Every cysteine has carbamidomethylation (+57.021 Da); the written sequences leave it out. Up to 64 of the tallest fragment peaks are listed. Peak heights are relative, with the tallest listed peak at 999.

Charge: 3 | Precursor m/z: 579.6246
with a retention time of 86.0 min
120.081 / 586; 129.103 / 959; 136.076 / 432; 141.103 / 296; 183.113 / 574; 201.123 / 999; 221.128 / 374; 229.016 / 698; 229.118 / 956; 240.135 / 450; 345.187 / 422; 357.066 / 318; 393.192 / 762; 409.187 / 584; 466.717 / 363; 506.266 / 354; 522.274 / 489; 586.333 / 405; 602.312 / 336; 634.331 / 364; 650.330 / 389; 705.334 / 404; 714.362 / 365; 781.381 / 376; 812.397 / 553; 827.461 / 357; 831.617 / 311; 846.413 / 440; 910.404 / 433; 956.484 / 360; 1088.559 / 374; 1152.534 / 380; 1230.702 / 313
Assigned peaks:
  393.192 y3 +SMR
  506.266 y4 +I
  634.331 y5 +Q
  781.381 y6 +M(ox)
  910.404 y7 +E
  1152.534 y9 +EL
  705.334 y11++ +EK
  812.397 y13++ +DV
  229.118 b2 +LD
  714.362 b6
  827.461 b7 +L
  956.484 b8 +E
  846.413 y7-CH4SO
  201.123 a2
Peptide: LDVEKELEM(ox)QISMR [55%] or LDVEKELEMQISM(ox)R [40%]
Protein match: Protein RUFY3 (RUFY3, Q7L099); Protein's organism: Homo sapiens; Observed mass: 1735.852 Da

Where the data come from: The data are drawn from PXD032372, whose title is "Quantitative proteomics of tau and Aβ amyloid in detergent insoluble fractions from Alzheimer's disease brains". organism=Homo sapiens. Sample details: material: frontal cortex; clinical group: Alzheimer's disease. Digestion of the proteins employed trypsin. Acquired on Orbitrap Eclipse with HCD.